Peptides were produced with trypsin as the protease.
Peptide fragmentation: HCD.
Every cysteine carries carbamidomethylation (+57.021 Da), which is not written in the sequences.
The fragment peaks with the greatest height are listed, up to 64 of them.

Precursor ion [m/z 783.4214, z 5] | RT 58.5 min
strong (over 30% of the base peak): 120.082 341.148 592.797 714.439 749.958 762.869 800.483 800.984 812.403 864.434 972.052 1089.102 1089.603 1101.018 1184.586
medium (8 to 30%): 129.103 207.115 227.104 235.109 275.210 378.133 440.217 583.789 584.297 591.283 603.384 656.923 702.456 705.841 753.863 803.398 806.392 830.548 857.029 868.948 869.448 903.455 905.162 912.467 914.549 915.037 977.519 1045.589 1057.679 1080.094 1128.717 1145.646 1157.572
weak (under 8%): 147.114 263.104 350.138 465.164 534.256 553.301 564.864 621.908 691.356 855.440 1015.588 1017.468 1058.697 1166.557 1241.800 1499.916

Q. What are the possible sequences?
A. KKEPVGDDESVPENVLSFDDLTADALANLKVSQIKK (prob. 99%)

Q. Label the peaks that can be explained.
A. 147.11 [y1] | 275.21 [y2] | 603.38 [y5] | 702.46 [y6] | 830.55 [y7] | 1057.68 [y9] | 1128.72 [y10] | 564.86 [y10^2] | 1241.80 [y11] | 656.92 [y12^2] | 714.44 [y13^2] | 749.96 [y14^2] | 800.48 [y15^2] | 857.03 [y16^2] | 914.55 [y17^2] | 972.05 [y18^2] | 1045.59 [y19^2] | 1089.10 [y20^2] | 1145.65 [y21^2] | 129.10 [b2^2] | 869.45 [b8] | 1184.59 [b11] | 592.80 [b11^2] | 705.84 [b13^2] | 762.87 [b14^2] | 812.40 [b15^2] | 868.95 [b16^2] | 912.47 [b17^2] | 1101.02 [b20^2] | 1157.57 [b21^2] | 1080.09 [y20-H2O^2] | 534.26 [b10-H2O^2] | 583.79 [b11-H2O^2] | 753.86 [b14-H2O^2] | 803.40 [b15-H2O^2] | 903.46 [b17-H2O^2] | 207.12 [int SF-CO] | 227.10 [int EP] | 235.11 [int SF] | 263.10 [int FD] | 341.15 [int PEN] | 350.14 [int SFD] | 378.13 [int FDD] | 440.22 [int VPEN] | 465.16 [int SFDD] | 553.30 [int PENVL] | 120.08 [F immonium] | 800.98 [y15^2 M+1] | 1089.60 [y20^2 M+1]

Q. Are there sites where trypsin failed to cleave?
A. The count is 4, after K1, K2, K30 and K35.

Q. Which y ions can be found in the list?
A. y1, y2, y5, y6, y7, y9, y10, y11, y12, y13, y14, y15, y16, y17, y18, y19, y20 and y21.

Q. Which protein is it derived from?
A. Serine--tRNA ligase, cytoplasmic (SARS1, P49591), residues 70 to 105.